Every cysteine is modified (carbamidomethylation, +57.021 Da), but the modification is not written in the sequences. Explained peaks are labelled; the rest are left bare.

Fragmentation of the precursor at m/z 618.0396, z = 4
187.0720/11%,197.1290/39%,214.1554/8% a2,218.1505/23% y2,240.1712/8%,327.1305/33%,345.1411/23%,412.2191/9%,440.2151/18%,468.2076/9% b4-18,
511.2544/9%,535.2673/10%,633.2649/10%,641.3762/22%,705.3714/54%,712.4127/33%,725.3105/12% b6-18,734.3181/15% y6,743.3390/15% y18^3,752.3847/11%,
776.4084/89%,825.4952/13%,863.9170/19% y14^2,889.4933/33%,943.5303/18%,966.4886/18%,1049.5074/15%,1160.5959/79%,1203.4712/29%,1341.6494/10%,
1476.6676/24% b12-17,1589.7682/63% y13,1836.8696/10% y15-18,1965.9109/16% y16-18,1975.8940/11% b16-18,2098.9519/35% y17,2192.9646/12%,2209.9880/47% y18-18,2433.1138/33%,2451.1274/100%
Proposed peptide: QLEDEQHSLREQLEEEEEAK
ID confidence: very likely, 90%
Modifications: none
Theoretical neutral mass: 2468.1303 Da
Mass error: -0.4 ppm
Explained intensity: 29%
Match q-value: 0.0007
Organism: Danio rerio
Measured neutral mass: 2468.129 Da

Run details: The biological source of the sample is Danio rerio. Digestion of the proteins employed trypsin. What were the spectra measured on? Q Exactive HF. Peaks come from MaxQuant's processed lists, in which most multiply charged fragments are given as 1+.